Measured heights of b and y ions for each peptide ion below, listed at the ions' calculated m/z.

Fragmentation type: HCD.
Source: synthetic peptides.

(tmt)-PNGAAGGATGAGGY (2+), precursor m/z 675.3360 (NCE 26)
> 182.081 = 91 = y1
> 239.103 = 52 = y2
> 296.124 = 70 = y3
> 367.161 = 27 = y4
> 424.183 = 36 = y5
> 441.266 = 9 = b2
> 525.230 = 42 = y6
> 569.324 = 33 = b4
> 596.267 = 6 = y7
> 640.362 = 42 = b5
> 697.383 = 24 = b6
> 754.405 = 36 = b7
> 825.442 = 100 = b8
> 926.489 = 73 = b9
> 983.511 = 36 = b10
> 1054.548 = 73 = b11
> 1111.569 = 18 = b12
> 1168.591 = 12 = b13

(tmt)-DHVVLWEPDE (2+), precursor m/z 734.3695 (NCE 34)
> 148.060 = 3 = y1
> 263.087 = 31 = y2
> 345.197 = 11 = b1
> 360.140 = 100 = y3
> 397.242 = 18 = b5++
> 482.256 = 30 = b2
> 489.183 = 2 = y4
> 490.282 = 6 = b6++
> 554.803 = 18 = b7++
> 581.324 = 41 = b3
> 680.393 = 43 = b4
> 793.477 = 34 = b5
> 979.556 = 8 = b6
> 1108.599 = 11 = b7

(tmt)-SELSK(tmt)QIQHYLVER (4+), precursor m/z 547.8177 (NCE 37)
> 175.119 = 24 = y1
> 304.162 = 4 = y2
> 317.202 = 2 = b1
> 403.230 = 15 = y3
> 408.722 = 19 = y6++
> 446.245 = 20 = b2
> 502.313 = 51 = b5++
> 503.965 = 16 = b9+++
> 516.314 = 53 = y4
> 558.319 = 9 = b10+++
> 559.329 = 12 = b3
> 566.342 = 100 = b6++
> 596.014 = 4 = b11+++
> 622.884 = 54 = b7++
> 646.361 = 4 = b4
> 672.051 = 4 = b13+++
> 679.377 = 73 = y5
> 686.914 = 85 = b8++
> 755.443 = 8 = b9++
> 815.467 = 2 = y11++
> 816.436 = 44 = y6
> 944.495 = 15 = y7
> 1057.579 = 2 = y8

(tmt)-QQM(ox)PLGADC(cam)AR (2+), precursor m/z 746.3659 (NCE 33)
> 175.119 = 25 = y1
> 246.156 = 5 = y2
> 358.229 = 47 = b1
> 406.187 = 100 = y3
> 430.208 = 1 = y8++
> 486.287 = 34 = b2
> 521.214 = 5 = y4
> 592.251 = 2 = y5
> 633.323 = 23 = b3
> 649.272 = 11 = y6
> 762.356 = 3 = y7
> 843.460 = 7 = b5
> 859.409 = 31 = y8
> 900.481 = 2 = b6
> 971.518 = 3 = b7
> 1006.444 = 3 = y9
> 1086.545 = 10 = b8
> 1134.503 = 3 = y10
> 1246.576 = 1 = b9
> 1317.613 = 2 = b10

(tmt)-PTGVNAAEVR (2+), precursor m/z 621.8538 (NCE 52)
> 175.119 = 100 = y1
> 273.156 = 4 = y5++
> 274.187 = 82 = y2
> 330.177 = 2 = y6++
> 403.230 = 4 = y3
> 428.271 = 15 = b2
> 474.267 = 4 = y4
> 485.292 = 49 = b3
> 545.304 = 5 = y5
> 584.361 = 33 = b4
> 659.347 = 4 = y6
> 698.403 = 52 = b5
> 769.441 = 16 = b6
> 815.437 = 3 = y8
> 840.478 = 6 = b7
> 916.485 = 2 = y9

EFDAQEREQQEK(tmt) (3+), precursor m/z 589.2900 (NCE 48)
> 376.276 = 100 = y1
> 505.318 = 64 = y2
> 523.793 = 24 = y6++
> 588.315 = 21 = y7++
> 633.377 = 29 = y3
> 652.344 = 17 = y8++
> 687.862 = 25 = y9++
> 745.376 = 18 = y10++
> 761.435 = 13 = y4
> 890.478 = 10 = y5

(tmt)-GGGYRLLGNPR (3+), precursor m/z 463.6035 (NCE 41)
> 175.119 = 49 = y1
> 222.122 = 1 = y4++
> 272.172 = 46 = y2
> 287.192 = 7 = b1
> 344.213 = 15 = b2
> 360.703 = 44 = b5++
> 386.215 = 9 = y3
> 401.235 = 85 = b3
> 413.256 = 2 = y7++
> 417.245 = 9 = b6++
> 443.236 = 100 = y4
> 473.787 = 7 = b7++
> 494.788 = 1 = y8++
> 502.298 = 27 = b8++
> 523.299 = 4 = y9++
> 551.809 = 6 = y10++
> 556.320 = 83 = y5
> 559.319 = 56 = b9++
> 564.298 = 42 = b4
> 669.404 = 64 = y6
> 833.483 = 1 = b6
> 1003.589 = 2 = b8

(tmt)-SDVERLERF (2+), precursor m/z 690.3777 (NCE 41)
> 166.086 = 7 = y1
> 317.202 = 15 = b1
> 322.187 = 32 = y2
> 408.724 = 17 = b5++
> 432.229 = 100 = b2
> 451.230 = 7 = y3
> 474.767 = 18 = y7++
> 529.788 = 24 = b7++
> 531.298 = 46 = b3
> 532.280 = 7 = y8++
> 564.314 = 15 = y4
> 607.838 = 43 = b8++
> 660.340 = 61 = b4
> 720.415 = 11 = y5
> 816.441 = 10 = b5
> 929.525 = 6 = b6
> 948.526 = 21 = y7

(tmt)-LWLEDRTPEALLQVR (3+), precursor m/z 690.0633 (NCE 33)
> 175.119 = 55 = y1
> 274.187 = 6 = y2
> 343.254 = 38 = b1
> 402.246 = 7 = y3
> 463.277 = 16 = y8++
> 513.801 = 1 = y9++
> 515.330 = 12 = y4
> 521.798 = 38 = b6++
> 529.334 = 25 = b2
> 572.322 = 14 = b7++
> 591.851 = 90 = y10++
> 628.414 = 9 = y5
> 642.418 = 26 = b3
> 649.365 = 100 = y11++
> 685.369 = 29 = b9++
> 699.451 = 36 = y6
> 713.886 = 8 = y12++
> 720.888 = 39 = b10++
> 770.428 = 17 = y13++
> 771.460 = 57 = b4
> 777.430 = 55 = b11++
> 828.494 = 11 = y7
> 833.972 = 37 = b12++
> 863.468 = 48 = y14++
> 886.487 = 41 = b5
> 898.001 = 38 = b13++
> 925.547 = 74 = y8
> 947.535 = 15 = b14++
> 1026.594 = 27 = y9

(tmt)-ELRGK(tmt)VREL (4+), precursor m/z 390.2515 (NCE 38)
> 132.102 = 10 = y1
> 314.703 = 11 = b3++
> 343.213 = 6 = b4++
> 348.231 = 16 = b5+++
> 359.213 = 100 = b1
> 362.903 = 71 = y7+++
> 381.253 = 18 = b6+++
> 400.598 = 36 = y8+++
> 417.246 = 6 = y3
> 433.287 = 1 = b7+++
> 437.290 = 5 = y5++
> 465.800 = 46 = y6++
> 472.297 = 18 = b2
> 476.301 = 2 = b8+++
> 516.314 = 9 = y4
> 521.842 = 7 = b5++
> 571.377 = 3 = b6++
> 685.419 = 2 = b4

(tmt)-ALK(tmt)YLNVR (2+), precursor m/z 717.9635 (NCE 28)
> 175.119 = 100 = y1
> 274.187 = 18 = y2
> 301.207 = 51 = b1
> 388.230 = 13 = y3
> 414.291 = 23 = b2
> 467.810 = 31 = b4++
> 501.314 = 12 = y4
> 511.321 = 9 = y6++
> 524.352 = 29 = b5++
> 567.863 = 18 = y7++
> 581.373 = 89 = b6++
> 630.908 = 43 = b7++
> 664.378 = 24 = y5
> 771.549 = 26 = b3
> 934.613 = 17 = b4
> 1021.636 = 23 = y6
> 1047.697 = 18 = b5
> 1134.720 = 34 = y7
> 1161.740 = 45 = b6

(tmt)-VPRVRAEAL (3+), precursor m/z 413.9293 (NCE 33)
> 132.102 = 100 = y1
> 203.139 = 33 = y2
> 291.700 = 33 = b3++
> 329.239 = 46 = b1
> 419.285 = 7 = b5++
> 454.803 = 5 = b6++
> 456.275 = 30 = y8++
> 519.325 = 16 = b7++
> 554.843 = 7 = b8++
> 559.320 = 2 = y5
> 658.388 = 12 = y6